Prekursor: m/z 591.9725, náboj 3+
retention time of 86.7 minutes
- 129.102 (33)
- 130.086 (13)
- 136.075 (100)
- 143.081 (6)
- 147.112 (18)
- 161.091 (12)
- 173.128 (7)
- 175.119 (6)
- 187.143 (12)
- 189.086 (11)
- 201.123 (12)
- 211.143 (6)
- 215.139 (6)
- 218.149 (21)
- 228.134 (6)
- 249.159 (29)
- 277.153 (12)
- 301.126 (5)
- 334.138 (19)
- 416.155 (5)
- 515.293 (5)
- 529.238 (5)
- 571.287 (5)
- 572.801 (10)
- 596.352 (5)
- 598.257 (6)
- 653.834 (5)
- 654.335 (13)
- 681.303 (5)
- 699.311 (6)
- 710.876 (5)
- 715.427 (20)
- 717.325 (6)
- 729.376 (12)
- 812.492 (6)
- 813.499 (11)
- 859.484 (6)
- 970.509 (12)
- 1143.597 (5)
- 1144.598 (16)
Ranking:
#1 HYDISTPTGSPSIGITK - good
PTMs: none
Mass error: +0.7 ppm
Protein's organism: Saccharomyces cerevisiae
Stretches of unproven order: H1-Y2, S5-T6, P7-T8, G9-S10, P11-T16
Marked peaks:
  147.112 y1
  715.427 y7
  859.484 y9
  301.126 b2
  416.155 b3
  529.238 b4
  717.325 b6
  129.102 y1-H2O
  130.086 y1-NH3
  201.123 y4-NH3^2
  598.257 b5-H2O
  699.311 b6-H2O
  161.091 internal ST-CO
  187.143 internal IT-CO
  189.086 internal ST
  215.139 internal IT
  136.075 imm. Y

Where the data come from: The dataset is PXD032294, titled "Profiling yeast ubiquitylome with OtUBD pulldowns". Species of origin: Saccharomyces cerevisiae. Sample conditions: material: whole cell lysate, affinity pulldown eluate; medium: YPD; time: mid-exponential phase. Peptides were produced with trypsin as the protease. The measurements were made on Q Exactive.